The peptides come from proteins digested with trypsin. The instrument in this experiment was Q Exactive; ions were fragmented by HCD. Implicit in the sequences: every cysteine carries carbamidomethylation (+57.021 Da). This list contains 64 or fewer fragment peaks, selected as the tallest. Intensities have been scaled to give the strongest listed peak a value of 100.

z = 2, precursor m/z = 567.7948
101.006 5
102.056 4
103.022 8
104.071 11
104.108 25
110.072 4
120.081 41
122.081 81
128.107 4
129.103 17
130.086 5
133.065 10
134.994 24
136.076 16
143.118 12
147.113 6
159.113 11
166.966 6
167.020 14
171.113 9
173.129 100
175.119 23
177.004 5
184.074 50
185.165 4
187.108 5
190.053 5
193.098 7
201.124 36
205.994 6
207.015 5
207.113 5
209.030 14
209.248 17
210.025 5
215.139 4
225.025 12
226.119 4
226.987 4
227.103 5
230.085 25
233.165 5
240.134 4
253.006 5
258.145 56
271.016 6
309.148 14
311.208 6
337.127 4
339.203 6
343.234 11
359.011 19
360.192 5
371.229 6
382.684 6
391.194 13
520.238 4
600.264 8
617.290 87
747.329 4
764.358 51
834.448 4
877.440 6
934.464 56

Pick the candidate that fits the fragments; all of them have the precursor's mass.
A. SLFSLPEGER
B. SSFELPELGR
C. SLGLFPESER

C
Matched b and y fragment ions: 3 for A, 1 for B and 12 for C.

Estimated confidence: confident
Fragment annotation:
173.129 → a2
617.290 → y5
934.464 → y8
258.145 → b3
764.358 → y6
120.081 → Imm-F
201.124 → b2
175.119 → y1
309.148 → y5 2+
391.194 → y3
143.118 → LG-CO internal
343.234 → a4
171.113 → LG internal
600.264 → y5-NH3
877.440 → y7
371.229 → b4
382.684 → y6 2+
227.103 → PE internal
747.329 → y6-NH3
240.134 → b3-H2O
520.238 → y4
102.056 → Imm-E